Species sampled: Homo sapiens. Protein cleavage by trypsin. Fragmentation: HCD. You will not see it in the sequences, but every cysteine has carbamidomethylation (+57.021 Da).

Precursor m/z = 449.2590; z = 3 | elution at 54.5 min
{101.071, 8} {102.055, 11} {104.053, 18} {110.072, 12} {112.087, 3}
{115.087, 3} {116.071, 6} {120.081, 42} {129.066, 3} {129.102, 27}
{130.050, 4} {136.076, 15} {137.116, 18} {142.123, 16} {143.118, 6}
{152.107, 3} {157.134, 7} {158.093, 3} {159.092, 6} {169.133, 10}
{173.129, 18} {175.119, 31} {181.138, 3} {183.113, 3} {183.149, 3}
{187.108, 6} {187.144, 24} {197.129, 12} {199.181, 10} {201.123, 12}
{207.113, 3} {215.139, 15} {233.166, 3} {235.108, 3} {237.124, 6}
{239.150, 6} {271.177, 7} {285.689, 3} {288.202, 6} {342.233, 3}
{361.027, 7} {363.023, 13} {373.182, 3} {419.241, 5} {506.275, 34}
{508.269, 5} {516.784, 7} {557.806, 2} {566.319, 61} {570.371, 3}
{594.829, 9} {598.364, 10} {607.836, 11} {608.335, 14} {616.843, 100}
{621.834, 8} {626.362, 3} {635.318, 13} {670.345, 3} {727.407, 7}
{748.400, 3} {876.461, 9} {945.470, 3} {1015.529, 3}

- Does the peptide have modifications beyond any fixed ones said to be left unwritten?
  None to report.

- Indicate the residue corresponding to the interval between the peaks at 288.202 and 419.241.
  For a gap of 131.039, the match is methionine (M), with residue mass 131.040.

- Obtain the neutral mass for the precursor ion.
  1344.755 Da; that is (m/z − 1.00728) times 3.

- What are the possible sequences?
  ITVRQLESMIR
Confidence in the match: 99%

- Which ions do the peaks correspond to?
  616.843 y10^2
566.319 y9^2
506.275 y4
175.119 y1
187.144 a2
173.129 internal-TV-28
104.053 M immonium
215.139 b2
608.335 y10-17^2
635.318 y5
197.129 b2-18
201.123 internal-TV
102.055 E immonium
607.836 y10-18^2
598.364 b5
876.461 y7
101.071 Q immonium
271.177 y2-17
516.784 y8^2
288.202 y2
419.241 y3
508.269 y8-17^2
183.113 internal-TV-18
1015.529 y8-17
158.093 y1-17
570.371 a5
748.400 y6
112.087 R-17 immonium
557.806 y9-17^2

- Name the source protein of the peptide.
  DNA replication licensing factor MCM6 (MCM6, Q14566), residues 616 to 626.

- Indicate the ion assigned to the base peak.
  That peak, m/z 616.843, is y10^2: the last 10 residues (TVRQLESMIR), charge 2+.

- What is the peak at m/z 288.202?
  m/z 288.202 = y2; the last 2 residues (IR), charge 1+.